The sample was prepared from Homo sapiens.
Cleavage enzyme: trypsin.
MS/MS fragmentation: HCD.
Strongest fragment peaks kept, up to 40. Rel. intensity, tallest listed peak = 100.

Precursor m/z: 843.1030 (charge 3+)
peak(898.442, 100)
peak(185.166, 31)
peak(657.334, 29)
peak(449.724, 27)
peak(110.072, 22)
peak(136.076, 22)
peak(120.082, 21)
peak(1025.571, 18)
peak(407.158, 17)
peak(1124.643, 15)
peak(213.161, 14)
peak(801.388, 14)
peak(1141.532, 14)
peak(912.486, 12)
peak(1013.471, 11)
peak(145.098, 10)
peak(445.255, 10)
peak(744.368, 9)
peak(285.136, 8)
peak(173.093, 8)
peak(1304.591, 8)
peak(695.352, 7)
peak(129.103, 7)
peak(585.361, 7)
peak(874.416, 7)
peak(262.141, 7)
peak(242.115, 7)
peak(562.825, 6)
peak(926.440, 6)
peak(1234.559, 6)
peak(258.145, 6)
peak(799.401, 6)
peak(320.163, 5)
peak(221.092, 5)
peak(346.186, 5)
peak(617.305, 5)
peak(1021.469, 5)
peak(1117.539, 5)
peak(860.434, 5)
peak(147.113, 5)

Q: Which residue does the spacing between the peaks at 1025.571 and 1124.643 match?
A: Between the peaks lies a gap of 99.072, matching valine (V), for which the residue mass is 99.068.

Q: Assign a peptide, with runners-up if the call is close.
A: AGQTLQAELLVVYGADPGSPDVNGR, 0.99

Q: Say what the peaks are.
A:
mz,ion
898.442,y(9)
185.166,LV-CO internal
657.334,y(6)
449.724,y(9)²⁺
136.076,imm. Y
1025.571,b(10)
407.158,YGAD internal
1124.643,b(11)
213.161,LV internal
801.388,y(8)
1141.532,y(12)
912.486,b(9)
1013.471,y(10)
445.255,y(4)
744.368,y(7)
1304.591,y(13)
242.115,PGS internal
799.401,b(8)
320.163,y(6)-H2O²⁺
221.092,YG internal
346.186,y(3)